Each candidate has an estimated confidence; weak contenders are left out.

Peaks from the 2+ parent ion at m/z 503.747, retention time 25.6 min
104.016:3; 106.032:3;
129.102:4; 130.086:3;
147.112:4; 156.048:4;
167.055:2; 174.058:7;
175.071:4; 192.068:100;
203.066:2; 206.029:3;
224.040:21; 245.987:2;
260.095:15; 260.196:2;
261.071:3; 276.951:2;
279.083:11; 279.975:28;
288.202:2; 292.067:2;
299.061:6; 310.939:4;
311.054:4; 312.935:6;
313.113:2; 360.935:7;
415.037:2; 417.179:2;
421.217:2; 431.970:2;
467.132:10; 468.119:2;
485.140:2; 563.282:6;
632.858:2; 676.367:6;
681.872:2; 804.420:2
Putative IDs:
#1 DSQIC(+71.04)ELK 90%
Modified residues: propionamide on C5; Formula: C41H71N11O16S; Monoisotopic mass: 1005.4801 Da; Share of listed intensity explained: 12%; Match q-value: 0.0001
Ions assigned: {"y1-H2O": 129.102, "y1-NH3": 130.086, "y1": 147.112, "a2": 175.071, "b2": 203.066, "y2": 260.196, "b3-H2O": 313.113, "y4": 563.282, "y5": 676.367, "y6": 804.420}

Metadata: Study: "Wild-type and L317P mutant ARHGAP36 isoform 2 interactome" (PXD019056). Biological source: Mus musculus. Conditions of this sample: strain: NIH-3T3; material: fibroblast cells; treatment: retroviral transduction of ARHGAP36-LAP; time: 24 hours after transduction; medium: DMEM with 10% calf serum; extract: LAP tandem affinity purification (anti-GFP and S-protein beads), on-bead digest. Digestion was done with trypsin.